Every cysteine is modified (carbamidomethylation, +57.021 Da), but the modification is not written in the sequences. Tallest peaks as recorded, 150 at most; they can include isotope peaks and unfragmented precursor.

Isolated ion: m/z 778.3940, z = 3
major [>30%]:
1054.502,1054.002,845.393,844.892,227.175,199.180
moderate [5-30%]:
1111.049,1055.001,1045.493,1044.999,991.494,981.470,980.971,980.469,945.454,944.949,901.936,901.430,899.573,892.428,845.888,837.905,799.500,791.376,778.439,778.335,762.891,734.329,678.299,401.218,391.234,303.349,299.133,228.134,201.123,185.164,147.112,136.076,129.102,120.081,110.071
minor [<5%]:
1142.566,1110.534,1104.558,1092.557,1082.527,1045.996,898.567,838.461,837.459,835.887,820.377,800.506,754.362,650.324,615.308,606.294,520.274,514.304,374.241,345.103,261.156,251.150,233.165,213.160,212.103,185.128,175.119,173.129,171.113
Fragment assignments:
ion	m/z
y1	175.119
y7	678.299
y8	791.376
y9	892.428
y10	991.494
y11	1092.557
y12++	615.308
y16++	844.892
y17++	901.430
y18++	944.949
y19++	980.469
y20++	1054.002
y21++	1110.534
b2	227.175
b3	374.241
b10	1104.558
y12-H2O++	606.294
y16-H2O++	835.887
y20-H2O++	1044.999
y20-NH3++	1045.493
b5-H2O	514.304
b14-H2O++	762.891
a2	199.180
int IG	171.113
int SL-CO	173.129
int SL	201.123
int PN	212.103
imm(H)	110.071
imm(F)	120.081
y16++ iso1	845.393
y16++ iso2	845.888
y17++ iso1	901.936
y18++ iso1	945.454
y19++ iso1	980.971
y19++ iso2	981.470
y20-NH3++ iso1	1045.996
y20++ iso1	1054.502
y20++ iso2	1055.001
Possible sequences:
1. IIFASLPNPEHTVTIGTAGCGR, carrying a sodium ion in place of a proton (+21.982 Da) at an undetermined site: 0.90
Precursor neutral mass: 2332.160 Da

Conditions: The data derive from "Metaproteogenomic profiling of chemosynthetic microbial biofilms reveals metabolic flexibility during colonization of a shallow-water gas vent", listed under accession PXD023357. Sample conditions: organism: microbial mat metagenome (Epsilon- and Gammaproteobacteria); material: filamentous microbial biofilm; setting: shallow-water marine gas vent, about 3 m depth; extract: total protein, Laemmli buffer and urea, in-gel trypsin digest; method: label-free nanoLC-MS/MS, C18, Q Exactive HF, data-dependent acquisition. Proteolysis: trypsin.